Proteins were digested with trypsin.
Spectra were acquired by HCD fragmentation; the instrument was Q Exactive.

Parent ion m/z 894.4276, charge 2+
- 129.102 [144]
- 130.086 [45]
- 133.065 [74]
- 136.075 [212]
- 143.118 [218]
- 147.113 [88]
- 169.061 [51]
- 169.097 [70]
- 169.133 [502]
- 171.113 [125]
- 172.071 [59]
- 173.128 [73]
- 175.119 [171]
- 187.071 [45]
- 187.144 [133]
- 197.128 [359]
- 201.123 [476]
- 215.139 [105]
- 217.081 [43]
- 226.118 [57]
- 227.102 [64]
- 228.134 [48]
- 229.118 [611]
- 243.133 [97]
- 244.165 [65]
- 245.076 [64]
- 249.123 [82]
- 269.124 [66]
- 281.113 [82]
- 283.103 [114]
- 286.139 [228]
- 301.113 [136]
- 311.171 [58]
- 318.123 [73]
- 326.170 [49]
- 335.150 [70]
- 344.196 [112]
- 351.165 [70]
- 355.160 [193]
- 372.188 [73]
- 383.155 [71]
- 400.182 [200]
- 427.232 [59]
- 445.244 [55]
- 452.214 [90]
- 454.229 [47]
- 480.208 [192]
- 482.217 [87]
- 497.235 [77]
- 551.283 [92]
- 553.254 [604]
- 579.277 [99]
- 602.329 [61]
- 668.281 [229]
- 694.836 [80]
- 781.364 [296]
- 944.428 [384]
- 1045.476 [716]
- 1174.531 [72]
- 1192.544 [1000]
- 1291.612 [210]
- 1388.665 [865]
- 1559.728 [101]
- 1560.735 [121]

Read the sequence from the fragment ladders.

Neutral precursor mass: 1786.841 Da, from m/z 894.4276 at charge 2+.

Reading from the C-terminal end, the y series starts at water plus a proton (19.018):
y1 175.119: +156.101 = R
y2 335.150: +160.031 = C(+57.02)
y3 482.217: +147.067 = F
y4 553.254: +71.037 = A
y5 668.281: +115.027 = D
y6 781.364: +113.083 = L/I
y7 944.428: +163.064 = Y
y8 1045.476: +101.048 = T
y9 1192.544: +147.068 = F
y10 1291.612: +99.068 = V
y11 1388.665: +97.053 = P
y13 1559.728: +171.063 = a gap that could be G + N
Intact peptide (MH+) less the final y ion: 228.12 = a gap that could be D + L/I, or E + V

b series | from N-terminus | start H+ (1.007):
b2 229.118: +228.111 = a gap that could be D + L/I, or E + V, or M + P
b3 286.139: +57.021 = G
b4 400.182: +114.043 = N
b5 497.235: +97.053 = P

Putting the steps together: [gap 228.111]GNPVFTYLDAFC(cam)R. This is not a full sequence. Each L may be isoleucine.

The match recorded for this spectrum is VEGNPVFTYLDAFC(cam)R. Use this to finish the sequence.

228.111 Da is VE, whose residues add up to 228.111.
Calculated mass 1786.835 Da; observed 1786.841 Da.

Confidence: 0.99
Peak labels:
y1+ 175.119
y2+ 335.150
y3+ 482.217
y4+ 553.254
y5+ 668.281
y6+ 781.364
y7+ 944.428
y8+ 1045.476
y9+ 1192.544
y10+ 1291.612
y11+ 1388.665
y11++ 694.836
y13+ 1559.728
b2+ 229.118
b3+ 286.139
b4+ 400.182
b5+ 497.235
y2-NH3+ 318.123
y9-H2O+ 1174.531
b4-NH3+ 383.155
b5-NH3+ 480.208
b6-NH3+ 579.277
a2+ 201.123
a4+ 372.188
internal EG-H2O 169.061
internal PV-CO 169.133
internal GN 172.071
internal EG 187.071
internal PV 197.128
internal FT 249.123
internal GNP 269.124
internal EGN-H2O 283.103
internal EGN 301.113
internal NPV 311.171
internal PVF 344.196
internal PVFT 445.244
imm Y 136.075
y13+ isotope 1560.735